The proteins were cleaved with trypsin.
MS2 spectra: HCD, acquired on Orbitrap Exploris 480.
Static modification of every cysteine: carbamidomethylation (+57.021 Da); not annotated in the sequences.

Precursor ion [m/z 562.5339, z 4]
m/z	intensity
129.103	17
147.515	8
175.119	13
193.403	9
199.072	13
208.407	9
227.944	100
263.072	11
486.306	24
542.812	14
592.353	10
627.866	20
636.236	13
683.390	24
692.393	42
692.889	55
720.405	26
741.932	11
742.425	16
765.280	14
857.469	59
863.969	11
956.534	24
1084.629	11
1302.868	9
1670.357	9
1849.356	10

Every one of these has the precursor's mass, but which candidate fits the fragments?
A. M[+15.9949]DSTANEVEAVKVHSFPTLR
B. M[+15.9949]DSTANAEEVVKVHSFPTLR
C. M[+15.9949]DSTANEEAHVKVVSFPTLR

A
Matched b and y ions stand at 14 for A, 10 for B and 7 for C.

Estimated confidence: 0.99
Assignments: 175.12: y(1), 199.07: b(2)-CH4SO, 263.07: b(2), 486.31: y(4), 542.81: y(9)++, 592.35: y(10)++, 627.87: y(11)++, 636.24: b(6), 683.39: y(12)-H2O++, 692.39: y(12)++, 692.89: y(12)++ 13C, 720.41: y(6), 741.93: y(13)++, 765.28: b(7), 857.47: y(7), 956.53: y(8), 1084.63: y(9)